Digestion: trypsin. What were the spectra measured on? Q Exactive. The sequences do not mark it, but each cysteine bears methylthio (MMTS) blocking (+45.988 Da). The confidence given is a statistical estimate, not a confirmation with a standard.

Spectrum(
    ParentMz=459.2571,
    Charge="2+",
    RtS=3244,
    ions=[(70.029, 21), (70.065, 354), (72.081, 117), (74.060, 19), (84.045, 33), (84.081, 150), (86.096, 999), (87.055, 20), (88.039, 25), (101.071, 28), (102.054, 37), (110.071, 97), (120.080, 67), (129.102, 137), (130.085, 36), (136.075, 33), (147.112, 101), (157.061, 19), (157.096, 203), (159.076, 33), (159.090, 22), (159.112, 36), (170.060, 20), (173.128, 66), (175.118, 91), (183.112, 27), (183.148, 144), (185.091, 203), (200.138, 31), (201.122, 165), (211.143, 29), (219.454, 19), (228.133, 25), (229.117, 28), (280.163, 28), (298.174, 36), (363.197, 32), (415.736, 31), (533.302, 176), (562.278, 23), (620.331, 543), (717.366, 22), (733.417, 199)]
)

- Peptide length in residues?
  Its length is 9 residues.

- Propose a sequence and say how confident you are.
  SPISGISTR
Match confidence: secure, 99%

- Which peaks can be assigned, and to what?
  70.065 -> P immonium; 74.060 -> T immonium; 86.096 -> L/I immonium; 157.096 -> a2+; 173.128 -> internal-IS-CO; 175.118 -> y1+; 183.112 -> internal-IS-H2O; 183.148 -> internal-PI-CO; 185.091 -> b2+; 201.122 -> internal-IS; 211.143 -> internal-PI; 280.163 -> b3-H2O+; 298.174 -> b3+; 363.197 -> y3+; 415.736 -> y8++; 533.302 -> y5+; 620.331 -> y6+; 733.417 -> y7+

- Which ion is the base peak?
  The peak at m/z 86.096 is L/I immonium: the immonium ion of leucine or isoleucine.

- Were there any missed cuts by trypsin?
  It has none.